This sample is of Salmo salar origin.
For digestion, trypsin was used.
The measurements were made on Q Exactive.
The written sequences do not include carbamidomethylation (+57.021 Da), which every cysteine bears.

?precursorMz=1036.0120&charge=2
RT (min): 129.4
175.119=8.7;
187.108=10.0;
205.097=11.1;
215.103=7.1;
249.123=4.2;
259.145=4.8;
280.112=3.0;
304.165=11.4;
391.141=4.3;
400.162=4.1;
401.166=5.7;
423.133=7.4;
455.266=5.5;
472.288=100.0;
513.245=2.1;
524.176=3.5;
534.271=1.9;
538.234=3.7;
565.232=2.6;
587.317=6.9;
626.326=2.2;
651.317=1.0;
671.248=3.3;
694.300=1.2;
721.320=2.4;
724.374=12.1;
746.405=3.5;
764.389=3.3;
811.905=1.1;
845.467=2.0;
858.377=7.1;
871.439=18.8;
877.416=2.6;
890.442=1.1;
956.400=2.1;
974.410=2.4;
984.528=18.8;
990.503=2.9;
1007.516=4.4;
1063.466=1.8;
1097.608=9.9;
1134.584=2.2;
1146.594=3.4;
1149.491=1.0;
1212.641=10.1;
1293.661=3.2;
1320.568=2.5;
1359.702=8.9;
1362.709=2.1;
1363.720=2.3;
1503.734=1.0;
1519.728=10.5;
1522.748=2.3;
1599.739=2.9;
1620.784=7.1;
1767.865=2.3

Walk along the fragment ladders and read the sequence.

Since the precursor at m/z 1036.0120 has charge 2+, its neutral mass is 2070.009 Da.

y series, read from the C-terminus, starting from water plus a proton (19.018):
y1 175.119: +156.101 = R
y? 472.288: +297.169 = a gap (residues unknown)
y? 587.317: +115.029 = D
y? 724.374: +137.057 = H
y? 871.439: +147.065 = F
y? 984.528: +113.089 = L/I
y? 1097.608: +113.080 = L/I
y? 1212.641: +115.033 = D
y? 1359.702: +147.061 = F
y? 1519.728: +160.026 = C(+57.02)
y? 1620.784: +101.056 = T
y? 1767.865: +147.081 = F
MH+ - last y ion: 303.15 = a gap that may be F + R, or M(+15.99) + R (this step gives no order)

b-ion ladder, read starting at the N-terminus, from a single proton (1.007):
b2 205.097: +204.090 = a gap that may be F + G (this step gives no order)
b3 304.165: +99.068 = V
b? 974.410: +670.245 = a gap (residues unknown)
b? 1599.739: +625.329 = a gap (residues unknown)

Reading, N- to C-terminus: {204.090}VFTCFDLLFHD{297.169}R (unresolved stretches are given as masses). Leu and Ile weigh the same, so both are written L.

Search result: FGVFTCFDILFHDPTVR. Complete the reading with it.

FG accounts for the 204.090 gap (calc. 204.090).
PTV accounts for the 297.169 gap (calc. 297.169).
Total: 2070.003 Da calculated, 2070.009 Da from the precursor.

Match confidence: confident, 99%
Peaks accounted for:
y4: 472.29
y8: 984.53
y7: 871.44
y6: 724.37
b3: 304.17
b2: 205.10
y12: 1519.73
y10: 1212.64
y9: 1097.61
y11: 1359.70
y1: 175.12
int CFD: 423.13
y13: 1620.78
y5: 587.32
y4-NH3: 455.27
int FT: 249.12
int FHD: 400.16
b13: 1599.74
b8: 974.41
y14: 1767.87
b8-H2O: 956.40
int LFHD: 513.25
b5-H2O: 534.27
b6-H2O: 694.30